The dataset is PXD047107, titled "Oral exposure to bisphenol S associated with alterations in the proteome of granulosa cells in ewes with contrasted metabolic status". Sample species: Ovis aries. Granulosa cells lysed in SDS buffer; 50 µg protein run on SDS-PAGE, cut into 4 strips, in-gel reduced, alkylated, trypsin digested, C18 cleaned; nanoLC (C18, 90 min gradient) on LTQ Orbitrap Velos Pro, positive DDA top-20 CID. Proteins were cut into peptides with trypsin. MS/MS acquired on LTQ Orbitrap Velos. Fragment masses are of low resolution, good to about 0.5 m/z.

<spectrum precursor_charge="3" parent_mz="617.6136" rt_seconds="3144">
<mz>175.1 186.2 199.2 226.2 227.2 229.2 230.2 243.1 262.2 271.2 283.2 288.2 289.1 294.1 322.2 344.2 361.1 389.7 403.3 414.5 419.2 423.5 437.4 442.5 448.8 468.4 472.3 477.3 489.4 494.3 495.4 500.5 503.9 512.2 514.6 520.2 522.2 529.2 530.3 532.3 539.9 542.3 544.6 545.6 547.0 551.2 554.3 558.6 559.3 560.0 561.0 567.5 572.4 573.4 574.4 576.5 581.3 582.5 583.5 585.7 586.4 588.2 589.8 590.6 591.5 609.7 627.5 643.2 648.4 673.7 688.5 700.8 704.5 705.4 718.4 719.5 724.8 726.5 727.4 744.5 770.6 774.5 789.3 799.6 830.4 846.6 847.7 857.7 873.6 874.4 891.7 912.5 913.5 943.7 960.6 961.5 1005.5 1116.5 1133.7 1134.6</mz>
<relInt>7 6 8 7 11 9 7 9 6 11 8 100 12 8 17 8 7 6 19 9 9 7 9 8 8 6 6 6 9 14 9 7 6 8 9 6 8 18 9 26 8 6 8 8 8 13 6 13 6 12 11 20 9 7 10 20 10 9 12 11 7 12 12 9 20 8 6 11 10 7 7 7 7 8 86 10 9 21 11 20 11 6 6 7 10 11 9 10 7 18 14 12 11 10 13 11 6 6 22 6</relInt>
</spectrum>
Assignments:
175.1  y1
288.2  y2
403.3  y3
532.3  y4
718.4  y6
846.6  y7
960.6  y8
554.3  y9^2+
186.2  b2
529.2  b5
643.2  b6
744.5  b7
1005.5  b9
567.5  b10^2+
724.8  b13^2+
283.2  b3-NH3
512.2  b5-NH3
437.4  b8-H2O^2+
1116.5  b10-NH3
Possible peptides: {"ANNNDNTFNQVSEDLR": 0.99}
Formula: C74H115N25O31; Calculated monoisotopic mass: 1849.8191 Da; Matched intensity: 33%; Backbone bonds with an ion: 11 of 15; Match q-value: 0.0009; Stretches of unproven order: A1-N2, N3-D5, V11-S12